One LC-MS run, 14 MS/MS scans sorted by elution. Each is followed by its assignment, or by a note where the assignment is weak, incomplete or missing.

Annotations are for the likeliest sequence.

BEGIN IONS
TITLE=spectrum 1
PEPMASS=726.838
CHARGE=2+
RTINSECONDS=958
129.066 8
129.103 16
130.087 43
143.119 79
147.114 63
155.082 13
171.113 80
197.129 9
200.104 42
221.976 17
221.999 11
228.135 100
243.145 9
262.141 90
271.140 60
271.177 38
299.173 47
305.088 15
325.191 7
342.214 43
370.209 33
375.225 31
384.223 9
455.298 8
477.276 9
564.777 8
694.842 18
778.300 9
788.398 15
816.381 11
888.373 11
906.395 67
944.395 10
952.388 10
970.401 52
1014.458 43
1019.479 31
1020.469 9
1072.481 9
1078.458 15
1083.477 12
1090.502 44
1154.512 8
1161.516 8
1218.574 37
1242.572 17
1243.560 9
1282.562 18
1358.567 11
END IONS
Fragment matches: 147.114: y1 +K, 262.141: y2 +D, 375.225: y3 +I, 970.401: y8, 1083.477: y9 +I, 1154.512: y10 +A, 1282.562: y12 +GA, 171.113: b2 +VA, 228.135: b3 +G, 299.173: b4 +A, 370.209: b5 +A, 1078.458: b11, 129.103: y1-H2O, 130.087: y1-NH3, 906.395: y8-CH4SO, 952.388: y8-H2O, 1019.479: y9-CH4SO, 1218.574: y12-CH4SO, 1014.458: b11-CH4SO, 1242.572: b13-CH4SO, 143.119: a2, 271.177: a4, 342.214: a5, 694.842: precursor-CH4SO++, 129.066: internal AG, 200.104: internal AGA, 271.140: internal AGAA
Best hit: VAGAAISSHM(ox)DIDK and a sodium ion in place of a proton (+21.982 Da), position not fixed by the fragments
Assignment confidence: good
Species: Sordaria macrospora

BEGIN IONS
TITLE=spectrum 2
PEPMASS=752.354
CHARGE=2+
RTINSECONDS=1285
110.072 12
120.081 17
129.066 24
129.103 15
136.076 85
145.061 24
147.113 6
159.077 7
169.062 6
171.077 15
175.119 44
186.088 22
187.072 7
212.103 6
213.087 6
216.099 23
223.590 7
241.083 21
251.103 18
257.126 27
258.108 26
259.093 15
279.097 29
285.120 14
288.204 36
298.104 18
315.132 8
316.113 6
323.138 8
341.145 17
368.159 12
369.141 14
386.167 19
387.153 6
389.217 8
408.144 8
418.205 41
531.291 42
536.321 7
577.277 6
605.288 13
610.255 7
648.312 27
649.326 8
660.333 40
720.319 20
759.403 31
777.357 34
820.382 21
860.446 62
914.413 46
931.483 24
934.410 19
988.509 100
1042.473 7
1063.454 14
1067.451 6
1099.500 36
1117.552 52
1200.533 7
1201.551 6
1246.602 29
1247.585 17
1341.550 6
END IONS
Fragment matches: 175.119: y1 +R, 418.205: y4 +GGE, 531.291: y5 +I, 660.333: y6 +E, 759.403: y7 +V, 860.446: y8 +T, 931.483: y9 +A, 988.509: y10 +G, 1117.552: y11 +E, 1246.602: y12 +E, 129.066: b2 +AG, 257.126: b3 +Q, 386.167: b4 +E, 368.159: b4-H2O, 369.141: b4-NH3, 159.077: internal EG-CO, 169.062: internal EG-H2O, 186.088: internal GQ, 187.072: internal EG, 241.083: internal EE-H2O, 258.108: internal QE, 259.093: internal EE, 298.104: internal EEG-H2O, 315.132: internal GQE, 316.113: internal EEG, 387.153: internal QEE
Best hit: AGQEEGATVEIGGER picked at isotope +1
Assignment confidence: tentative
Competing matches: AGQ(deam)EEGATVEIGGER, speculative
Deamidation and a 13C precursor both add about 1 Da.
Species: Sordaria macrospora

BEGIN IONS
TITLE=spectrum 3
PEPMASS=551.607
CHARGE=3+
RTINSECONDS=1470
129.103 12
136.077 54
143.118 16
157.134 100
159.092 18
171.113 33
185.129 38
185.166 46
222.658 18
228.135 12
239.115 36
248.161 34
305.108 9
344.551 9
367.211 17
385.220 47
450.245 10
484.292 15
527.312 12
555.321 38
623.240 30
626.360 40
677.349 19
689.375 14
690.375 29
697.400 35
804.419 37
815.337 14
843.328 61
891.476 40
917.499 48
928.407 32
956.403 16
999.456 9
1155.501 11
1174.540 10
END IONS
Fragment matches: 248.161: y2 +TK, 385.220: y3 +H, 484.292: y4 +V, 555.321: y5 +A, 626.360: y6 +A, 697.400: y7 +A, 171.113: b2 +LG, 623.240: b6, 843.328: b8 +YG, 956.403: b9 +L, 129.103: y1-H2O, 367.211: y3-H2O, 143.118: a2, 157.134: internal LA-CO, 185.129: internal LA, 239.115: internal HT, 136.077: imm Y
Best hit: LGNDSNYGLAAAVHTK plus a sodium ion in place of a proton (+21.982 Da), site not determined
Assignment confidence: good
Species: Sordaria macrospora

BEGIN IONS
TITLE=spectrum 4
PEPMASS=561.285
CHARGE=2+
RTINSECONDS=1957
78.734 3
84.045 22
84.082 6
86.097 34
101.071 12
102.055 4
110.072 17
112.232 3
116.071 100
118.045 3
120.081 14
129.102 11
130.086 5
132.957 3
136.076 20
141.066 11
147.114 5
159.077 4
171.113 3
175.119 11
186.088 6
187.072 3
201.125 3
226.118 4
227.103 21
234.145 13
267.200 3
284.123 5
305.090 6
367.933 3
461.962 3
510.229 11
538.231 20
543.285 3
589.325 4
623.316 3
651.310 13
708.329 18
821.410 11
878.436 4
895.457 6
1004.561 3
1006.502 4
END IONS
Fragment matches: 116.071: y1 +P, 187.072: b2 +AD, 538.231: b5 +VN(deam)H, 651.310: b6 +L, 708.329: b7 +G, 821.410: b8 +L, 878.436: b9 +G, 1006.502: b10 +Q, 226.118: y2-H2O, 227.103: y2-NH3, 284.123: y3-NH3, 159.077: a2, 510.229: a5, 623.316: a6, 171.113: internal LG, 186.088: internal GQ, 84.045: imm Q-NH3, 86.097: imm L/I, 101.071: imm Q, 110.072: imm H
Best hit: ADVN(deam)HLGLGQP
Assignment confidence: good
Species: Sordaria macrospora

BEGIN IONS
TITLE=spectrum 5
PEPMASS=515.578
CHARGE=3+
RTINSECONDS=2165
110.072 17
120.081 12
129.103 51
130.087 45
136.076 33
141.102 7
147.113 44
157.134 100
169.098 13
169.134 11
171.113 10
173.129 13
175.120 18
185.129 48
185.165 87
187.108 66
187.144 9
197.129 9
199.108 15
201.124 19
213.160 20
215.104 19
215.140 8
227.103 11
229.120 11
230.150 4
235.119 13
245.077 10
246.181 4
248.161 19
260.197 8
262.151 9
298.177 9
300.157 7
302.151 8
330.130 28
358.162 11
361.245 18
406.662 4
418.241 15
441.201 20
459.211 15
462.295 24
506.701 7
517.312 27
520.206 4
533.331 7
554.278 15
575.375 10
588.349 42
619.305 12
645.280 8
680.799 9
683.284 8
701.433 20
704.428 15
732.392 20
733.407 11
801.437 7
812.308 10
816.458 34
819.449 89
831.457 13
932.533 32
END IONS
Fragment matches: 147.113: y1 +K, 260.197: y2 +L, 361.245: y3 +T, 462.295: y4 +T, 533.331: y5 +A, 733.407: y7 +EA, 645.280: y11++, 680.799: y12++ +A, 185.129: b2 +AL, 520.206: b5 +APE(ca), 683.284: b6 +Y, 812.308: b7 +E, 129.103: y1-H2O, 130.087: y1-NH3, 157.134: a2, 330.130: internal EEA, 136.076: imm Y
Best hit: ALAPEYEEAATTLK plus a calcium ion in place of two protons (+37.947 Da), site not determined
Assignment confidence: good
Species: Sordaria macrospora

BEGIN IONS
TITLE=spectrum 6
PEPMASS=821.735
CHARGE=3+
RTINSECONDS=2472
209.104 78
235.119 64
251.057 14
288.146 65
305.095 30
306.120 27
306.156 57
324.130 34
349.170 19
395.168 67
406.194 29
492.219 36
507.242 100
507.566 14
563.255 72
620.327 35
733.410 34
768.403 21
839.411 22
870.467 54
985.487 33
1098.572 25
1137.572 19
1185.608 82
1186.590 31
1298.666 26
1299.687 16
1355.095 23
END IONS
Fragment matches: 349.170: y3 +SDK, 406.194: y4 +G, 507.242: y5 +T, 620.327: y6 +I, 733.410: y7 +L, 870.467: y8 +H, 985.487: y9 +D, 1098.572: y10 +L, 1185.608: y11 +S, 306.156: b3 +APH, 492.219: b5 +AD, 563.255: b6 +A, 288.146: b3-H2O, 209.104: internal HA, 235.119: internal PH, 324.130: internal HAD, 395.168: internal HADA
Best hit: APHADAPSN(deam)GGSTLSLDHLITGSDK picked at isotope +1
Assignment confidence: good
Competing matches: APHADAPSNGGSTLSLDHLITGSDK picked at isotope +2, speculative
Deamidation and a 13C precursor both add about 1 Da.
Species: Sordaria macrospora

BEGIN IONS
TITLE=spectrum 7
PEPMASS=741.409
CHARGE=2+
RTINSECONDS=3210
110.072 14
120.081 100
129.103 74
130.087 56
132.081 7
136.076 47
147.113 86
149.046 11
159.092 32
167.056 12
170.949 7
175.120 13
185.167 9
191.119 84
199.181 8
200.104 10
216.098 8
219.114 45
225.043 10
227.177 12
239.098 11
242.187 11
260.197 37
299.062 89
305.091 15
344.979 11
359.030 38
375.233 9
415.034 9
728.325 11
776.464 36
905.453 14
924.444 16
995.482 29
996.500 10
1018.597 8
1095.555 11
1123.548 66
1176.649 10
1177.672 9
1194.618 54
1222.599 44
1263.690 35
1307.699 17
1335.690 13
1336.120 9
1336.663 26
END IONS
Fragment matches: 147.113: y1 +K, 260.197: y2 +L, 1018.597: y9, 1176.649: y11 +GT, 1263.690: y12 +S, 219.114: b2 +AF, 728.325: b7, 924.444: b9 +PV, 995.482: b10 +A, 1123.548: b11 +Q, 1222.599: b12 +V, 1335.690: b13 +L, 129.103: y1-H2O, 130.087: y1-NH3, 242.187: y2-H2O, 191.119: a2, 1194.618: a12, 1307.699: a13, 200.104: internal AQ, 120.081: imm F
Best hit: AFSGTLEPVAQVLK + a sodium ion in place of a proton (+21.982 Da) (site open)
Assignment confidence: good
Species: Sordaria macrospora

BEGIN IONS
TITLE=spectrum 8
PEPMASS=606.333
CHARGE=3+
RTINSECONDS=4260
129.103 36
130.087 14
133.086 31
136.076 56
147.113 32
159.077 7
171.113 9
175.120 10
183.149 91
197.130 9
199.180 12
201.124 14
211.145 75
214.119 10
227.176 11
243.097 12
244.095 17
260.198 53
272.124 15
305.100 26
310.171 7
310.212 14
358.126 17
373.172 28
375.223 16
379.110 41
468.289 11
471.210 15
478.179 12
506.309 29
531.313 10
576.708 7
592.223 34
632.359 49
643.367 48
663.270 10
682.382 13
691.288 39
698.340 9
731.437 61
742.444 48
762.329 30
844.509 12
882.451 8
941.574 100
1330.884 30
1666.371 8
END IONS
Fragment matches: 147.113: y1 +K, 260.198: y2 +L, 375.223: y3 +D, 531.313: y5 +GV, 632.359: y6 +T, 731.437: y7 +V, 844.509: y8 +L, 941.574: y9 +P, 379.110: b3 +C(cam)AM(ox), 478.179: b4 +V, 592.223: b5 +N, 691.288: b6 +V, 762.329: b7 +A, 129.103: y1-H2O, 130.087: y1-NH3, 159.077: internal TG, 171.113: internal VA, 183.149: internal LP-CO, 201.124: internal VT, 211.145: internal LP, 214.119: internal VN, 272.124: internal GVD, 310.212: internal PLV, 373.172: internal TGVD
Best hit: C(cam)AM(ox)VNVALPLVTGVDLK picked at isotope +1
Assignment confidence: firm
Species: Sordaria macrospora

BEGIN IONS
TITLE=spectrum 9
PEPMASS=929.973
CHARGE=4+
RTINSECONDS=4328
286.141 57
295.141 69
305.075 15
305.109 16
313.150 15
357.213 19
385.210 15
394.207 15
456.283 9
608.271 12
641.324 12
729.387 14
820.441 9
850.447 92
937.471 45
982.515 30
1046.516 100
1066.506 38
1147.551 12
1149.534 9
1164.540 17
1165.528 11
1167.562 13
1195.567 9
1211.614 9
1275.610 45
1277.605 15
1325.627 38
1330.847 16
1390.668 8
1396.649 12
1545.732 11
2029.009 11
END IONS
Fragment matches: 608.271: y5, 1046.516: y9, 1147.551: y10 +T, 1275.610: y12 +GA, 286.141: b3 +GLD, 385.210: b4 +V, 2029.009: b19, 982.515: y9-CH4SO, 1211.614: b24-H2O++, 357.213: a4, 313.150: internal PGAS
Best hit: GLDVVC(cam)IEATEIKEDGSIVPGASVGATPELVQM(ox)ADK picked at isotope +2
Assignment confidence: tentative

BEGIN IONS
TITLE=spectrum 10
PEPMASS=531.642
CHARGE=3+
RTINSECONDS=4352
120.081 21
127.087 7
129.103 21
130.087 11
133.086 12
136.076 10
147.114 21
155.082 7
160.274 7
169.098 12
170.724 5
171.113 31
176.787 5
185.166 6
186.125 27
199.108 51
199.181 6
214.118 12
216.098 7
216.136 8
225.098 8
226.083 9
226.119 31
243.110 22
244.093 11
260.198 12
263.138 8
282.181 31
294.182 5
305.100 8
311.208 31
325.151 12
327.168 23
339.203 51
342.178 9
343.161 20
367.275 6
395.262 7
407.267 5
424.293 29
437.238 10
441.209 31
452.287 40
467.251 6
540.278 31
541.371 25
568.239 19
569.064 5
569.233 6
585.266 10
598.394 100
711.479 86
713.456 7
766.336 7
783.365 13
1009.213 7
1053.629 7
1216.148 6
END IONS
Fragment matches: 147.114: y1 +K, 260.198: y2 +I, 541.371: y5 +PAL, 598.394: y6 +G, 711.479: y7 +I, 1053.629: y10 +NEV, 199.108: b2 +(fo)-AV, 327.168: b3 +Q, 441.209: b4 +N, 540.278: b5 +V, 783.365: b7 +NE, 129.103: y1-H2O, 130.087: y1-NH3, 766.336: b7-NH3, 171.113: a2, 127.087: internal GP-CO, 155.082: internal GP, 169.098: internal PA, 186.125: internal NV-CO, 214.118: internal NV, 216.098: internal NE-CO, 226.083: internal NE-H2O, 226.119: internal GPA, 243.110: internal QN, 244.093: internal NE, 282.181: internal PAL, 325.151: internal VNE-H2O, 339.203: internal IGPA, 342.178: internal VQN, 343.161: internal VNE
Best hit: (fo)-AVQNVNEVIGPALIK
Assignment confidence: good
Species: Sordaria macrospora

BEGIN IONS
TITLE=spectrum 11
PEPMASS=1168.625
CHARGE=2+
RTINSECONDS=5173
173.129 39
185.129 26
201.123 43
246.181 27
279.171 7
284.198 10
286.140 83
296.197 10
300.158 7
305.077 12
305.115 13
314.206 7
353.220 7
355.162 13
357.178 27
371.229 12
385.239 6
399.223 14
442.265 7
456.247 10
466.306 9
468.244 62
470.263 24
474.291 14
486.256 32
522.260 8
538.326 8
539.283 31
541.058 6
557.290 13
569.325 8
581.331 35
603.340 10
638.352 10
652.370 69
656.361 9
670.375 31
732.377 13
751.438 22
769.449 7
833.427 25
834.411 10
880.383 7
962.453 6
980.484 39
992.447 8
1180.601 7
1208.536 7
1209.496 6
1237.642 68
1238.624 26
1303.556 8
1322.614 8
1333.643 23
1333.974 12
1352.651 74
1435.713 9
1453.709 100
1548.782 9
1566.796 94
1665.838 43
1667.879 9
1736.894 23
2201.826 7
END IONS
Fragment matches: 246.181: y2 +VK, 474.291: y4 +LD, 603.340: y5 +E, 732.377: y6 +E, 833.427: y7 +T, 980.484: y8 +F, 1180.601: y10 +TV, 1237.642: y11 +G, 1352.651: y12 +N(deam), 1453.709: y13 +T, 1566.796: y14 +L, 1665.838: y15 +V, 1736.894: y16 +A, 201.123: b2 +SI, 314.206: b3 +L, 371.229: b4 +G, 486.256: b5 +D, 670.375: b7 +LA, 769.449: b8 +V, 1435.713: y13-H2O, 1548.782: y14-H2O, 296.197: b3-H2O, 353.220: b4-H2O, 468.244: b5-H2O, 581.331: b6-H2O, 652.370: b7-H2O, 751.438: b8-H2O, 173.129: a2, 185.129: internal LA, 284.198: internal ILG, 286.140: internal LGD, 357.178: internal GDLA, 399.223: internal ILGD
Best hit: SILGDLAVLTN(deam)GTVFTEELDVK picked at isotope +1
Assignment confidence: good
Species: Sordaria macrospora

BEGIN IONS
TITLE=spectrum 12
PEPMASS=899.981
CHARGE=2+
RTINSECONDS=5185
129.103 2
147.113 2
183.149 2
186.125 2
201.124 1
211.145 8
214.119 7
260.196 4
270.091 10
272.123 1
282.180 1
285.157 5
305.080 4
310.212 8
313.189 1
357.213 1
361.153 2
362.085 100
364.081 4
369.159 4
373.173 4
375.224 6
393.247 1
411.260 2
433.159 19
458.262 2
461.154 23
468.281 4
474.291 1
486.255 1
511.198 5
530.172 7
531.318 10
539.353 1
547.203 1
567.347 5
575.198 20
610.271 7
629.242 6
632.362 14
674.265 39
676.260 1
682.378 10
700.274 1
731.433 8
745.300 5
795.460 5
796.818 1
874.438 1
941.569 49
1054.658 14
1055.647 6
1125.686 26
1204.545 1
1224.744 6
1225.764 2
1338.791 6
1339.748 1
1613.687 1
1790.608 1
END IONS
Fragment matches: 147.113: y1 +K, 260.196: y2 +L, 375.224: y3 +D, 474.291: y4 +V, 531.318: y5 +G, 632.362: y6 +T, 731.433: y7 +V, 941.569: y9 +PL, 1054.658: y10 +L, 1125.686: y11 +A, 1224.744: y12 +V, 1338.791: y13 +N, 362.085: b3 +C(pyrocam)AM(ox), 461.154: b4 +V, 575.198: b5 +N, 674.265: b6 +V, 745.300: b7 +A, 129.103: y1-H2O, 357.213: y3-H2O, 511.198: b5-CH4SO, 610.271: b6-CH4SO, 433.159: a4, 547.203: a5, 183.149: internal LP-CO, 186.125: internal VN-CO, 201.124: internal VT, 211.145: internal LP, 214.119: internal VN, 272.123: internal GVD, 282.180: internal ALP, 285.157: internal NVA, 310.212: internal PLV, 313.189: internal VNV, 361.153: internal M(ox)VN, 373.173: internal TGVD, 411.260: internal PLVT, 468.281: internal PLVTG, 567.347: internal PLVTGV
Best hit: C(pyrocam)AM(ox)VNVALPLVTGVDLK
Assignment confidence: fair

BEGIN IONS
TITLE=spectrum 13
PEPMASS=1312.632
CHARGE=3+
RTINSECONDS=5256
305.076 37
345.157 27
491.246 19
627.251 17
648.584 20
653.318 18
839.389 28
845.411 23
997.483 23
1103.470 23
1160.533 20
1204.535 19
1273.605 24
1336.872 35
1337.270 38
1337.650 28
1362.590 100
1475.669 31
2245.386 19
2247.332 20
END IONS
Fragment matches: 653.318: y5, 839.389: y7 +GE, 1103.470: y9 +YT, 1204.535: y10 +T, 1362.590: y12 +GT, 1475.669: y13 +L, 491.246: b4, 845.411: b7 +PQE, 1160.533: b10 +TVD, 1273.605: b11 +L, 345.157: internal IC(cam)A
Best hit: YVIDPQETVDLVDEN(deam)TIGIC(cam)AILGTTYTGEYEDVK picked at isotope +1
Assignment confidence: tentative
Competing matches: YVIDPQETVDLVDENTIGIC(cam)AILGTTYTGEYEDVK picked at isotope +2, speculative
Deamidation and a 13C precursor both add about 1 Da.
Species: Sordaria macrospora

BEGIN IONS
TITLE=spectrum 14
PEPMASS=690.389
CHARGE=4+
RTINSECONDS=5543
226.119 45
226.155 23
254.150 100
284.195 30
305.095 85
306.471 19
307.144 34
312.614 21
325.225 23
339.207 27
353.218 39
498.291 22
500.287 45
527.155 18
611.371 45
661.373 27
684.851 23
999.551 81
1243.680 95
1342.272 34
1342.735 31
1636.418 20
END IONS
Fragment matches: 307.144: y2 +C(cam)K, 661.373: y5 +IQI, 999.551: y8 +PQI, 500.287: y8++, 1243.680: y10 +PF, 284.195: b3 +LAV, 611.371: b6 +IDV, 226.119: internal PQ, 254.150: internal PGV, 353.218: internal PGVV
Best hit: LAVIDVVSSMPGVVFPFPQIIQIC(cam)K picked at isotope +1
Assignment confidence: good
Species: Sordaria macrospora

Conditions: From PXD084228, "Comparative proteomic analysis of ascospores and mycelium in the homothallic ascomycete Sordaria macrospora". Origin (species): Sordaria macrospora. Sample conditions: genotype: wild type; medium: SWG medium. Protease used: trypsin. Fragmentation was carried out by HCD, with Q Exactive HF as the instrument.